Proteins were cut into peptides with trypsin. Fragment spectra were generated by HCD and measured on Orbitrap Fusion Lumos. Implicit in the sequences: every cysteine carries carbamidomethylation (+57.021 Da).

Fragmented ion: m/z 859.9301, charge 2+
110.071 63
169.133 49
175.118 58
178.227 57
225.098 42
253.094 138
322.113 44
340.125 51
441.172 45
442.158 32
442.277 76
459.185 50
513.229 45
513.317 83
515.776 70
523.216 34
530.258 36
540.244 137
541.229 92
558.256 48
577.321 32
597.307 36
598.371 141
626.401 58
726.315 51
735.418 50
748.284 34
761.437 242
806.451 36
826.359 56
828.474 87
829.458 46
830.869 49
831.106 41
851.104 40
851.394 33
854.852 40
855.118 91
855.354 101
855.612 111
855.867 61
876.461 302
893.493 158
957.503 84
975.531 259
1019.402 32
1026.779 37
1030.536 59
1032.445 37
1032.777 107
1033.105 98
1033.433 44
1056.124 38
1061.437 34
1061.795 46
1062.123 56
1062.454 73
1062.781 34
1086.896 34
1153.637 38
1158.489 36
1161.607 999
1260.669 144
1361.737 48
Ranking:
* GDANTVWVDYPNIVR: near certain, 99%
PTMs: none
Elemental formula: C77H115N21O24
Calculated monoisotopic mass: 1717.8424 Da
Explained intensity: 51%
Cleavages seen: 8 of 14
Order taken from the database: G1-N4, P11-V14
Ions assigned:
y1	175.12
b4-H2O	340.13
b5-H2O	441.17
b5-NH3	442.16
b5	459.19
a6	530.26
b6-H2O	540.24
b6-NH3	541.23
b6	558.26
y5	598.37
b7-H2O	726.32
y6	761.44
y7	876.46
y8-H2O	957.50
y8	975.53
y9	1161.61
y10	1260.67
y11	1361.74